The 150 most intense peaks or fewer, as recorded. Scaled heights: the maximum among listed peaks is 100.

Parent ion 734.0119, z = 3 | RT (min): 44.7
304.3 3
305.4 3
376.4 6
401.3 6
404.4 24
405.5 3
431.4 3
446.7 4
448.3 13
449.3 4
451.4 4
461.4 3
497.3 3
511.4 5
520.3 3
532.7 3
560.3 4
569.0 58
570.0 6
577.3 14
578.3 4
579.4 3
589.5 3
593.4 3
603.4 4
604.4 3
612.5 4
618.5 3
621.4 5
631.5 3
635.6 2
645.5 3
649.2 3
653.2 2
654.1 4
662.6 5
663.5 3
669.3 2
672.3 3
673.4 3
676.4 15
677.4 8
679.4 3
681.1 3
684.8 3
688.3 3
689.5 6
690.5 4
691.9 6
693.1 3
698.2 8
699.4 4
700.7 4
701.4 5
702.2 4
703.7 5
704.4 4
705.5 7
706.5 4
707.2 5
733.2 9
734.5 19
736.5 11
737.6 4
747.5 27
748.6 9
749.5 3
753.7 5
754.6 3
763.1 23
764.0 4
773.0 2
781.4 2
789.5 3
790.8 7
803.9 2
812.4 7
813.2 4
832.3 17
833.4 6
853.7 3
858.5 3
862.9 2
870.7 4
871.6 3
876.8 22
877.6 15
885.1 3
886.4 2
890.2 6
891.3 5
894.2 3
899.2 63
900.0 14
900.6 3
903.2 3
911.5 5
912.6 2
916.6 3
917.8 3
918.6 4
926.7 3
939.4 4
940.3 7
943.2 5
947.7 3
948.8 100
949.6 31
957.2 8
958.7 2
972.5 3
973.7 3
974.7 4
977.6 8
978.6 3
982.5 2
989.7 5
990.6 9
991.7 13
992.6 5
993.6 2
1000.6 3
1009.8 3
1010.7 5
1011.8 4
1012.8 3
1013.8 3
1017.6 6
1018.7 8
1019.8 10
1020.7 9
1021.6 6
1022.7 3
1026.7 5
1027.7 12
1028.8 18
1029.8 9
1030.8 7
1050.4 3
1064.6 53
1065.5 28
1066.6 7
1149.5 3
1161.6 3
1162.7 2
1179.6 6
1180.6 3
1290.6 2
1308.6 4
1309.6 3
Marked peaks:
a(1)	376.4
b(1)	404.4
b(1) 13C	405.5
y(3)	448.3
y(3) 13C	449.3
b(2)	461.4
b(7)++	569.0
y(4)	577.3
y(4) 13C	578.3
a(3)	593.4
b(3)	621.4
y(5)	676.4
y(5) 13C	677.4
b(4)	736.5
b(4) 13C	737.6
y(6)	747.5
y(6) 13C	748.6
b(11)++	763.1
y(15)++	899.2
y(8)	977.6
y(8) 13C	978.6
y(9)	1064.6
y(9) 13C	1065.5
y(10)	1179.6
y(10) 13C	1180.6
y(11)	1308.6
y(11) 13C	1309.6
Top hit: [iTRAQ8plex]-VGC[Carbamidomethyl]DREDSTEAVEC[Carbamidomethyl]LR
Match probability: 99%
Other candidates: none close
Modified residues: an iTRAQ 8-plex tag on the N-terminus, carbamidomethylation on C3 and carbamidomethylation on C14; Molecular formula: C80[13C]7H146N27[15N]O34S2; Calculated mass: 2199.0203 Da; Precursor error: -2.9 ppm; Share of listed intensity explained: 36%; Bonds covered: 12 of 15; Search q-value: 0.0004; Observed mass: 2199.014 Da

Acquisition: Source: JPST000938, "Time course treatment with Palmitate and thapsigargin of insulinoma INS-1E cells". The sample material stems from Rattus rattus. Digestion was done with trypsin. Fragmentation was carried out by CID, with LTQ Orbitrap Velos as the instrument. The fragment scans are low resolution (about ±0.5 m/z).